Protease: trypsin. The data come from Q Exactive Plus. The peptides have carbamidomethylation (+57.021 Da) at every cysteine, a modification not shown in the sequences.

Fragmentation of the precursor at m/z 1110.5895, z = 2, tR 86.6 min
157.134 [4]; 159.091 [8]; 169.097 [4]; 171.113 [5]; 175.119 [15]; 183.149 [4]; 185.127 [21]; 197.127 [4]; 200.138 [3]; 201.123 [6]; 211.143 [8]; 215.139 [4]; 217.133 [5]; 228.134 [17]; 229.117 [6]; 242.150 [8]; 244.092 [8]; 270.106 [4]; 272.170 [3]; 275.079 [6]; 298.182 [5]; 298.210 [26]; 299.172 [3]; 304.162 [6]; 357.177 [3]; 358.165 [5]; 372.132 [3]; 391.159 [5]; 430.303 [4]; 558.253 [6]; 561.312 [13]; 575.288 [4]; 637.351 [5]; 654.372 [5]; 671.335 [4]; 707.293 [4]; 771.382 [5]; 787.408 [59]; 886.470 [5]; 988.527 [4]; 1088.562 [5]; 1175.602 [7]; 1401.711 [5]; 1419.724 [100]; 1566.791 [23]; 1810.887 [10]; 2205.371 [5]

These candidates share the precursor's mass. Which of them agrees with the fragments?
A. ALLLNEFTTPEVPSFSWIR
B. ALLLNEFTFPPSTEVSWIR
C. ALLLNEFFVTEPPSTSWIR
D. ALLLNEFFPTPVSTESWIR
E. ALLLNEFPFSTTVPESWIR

Candidate E. Matched ions (b and y): 7 for A, 7 for B, 7 for C, 8 for D and 11 for E.

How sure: near certain, 99%
Assignments:
157.134 → a2
159.091 → immonium W
175.119 → y1
185.127 → b2
197.127 → int(VP)
200.138 → int(LN-CO)
201.123 → int(TV)
228.134 → int(LN)
244.092 → int(NE)
298.210 → b3
357.177 → int(LNE)
391.159 → int(NEF)
561.312 → y4
637.351 → b6-NH3
654.372 → b6
787.408 → y6
886.470 → y7
1088.562 → y9
1175.602 → y10
1401.711 → y12-H2O
1419.724 → y12
1566.791 → y13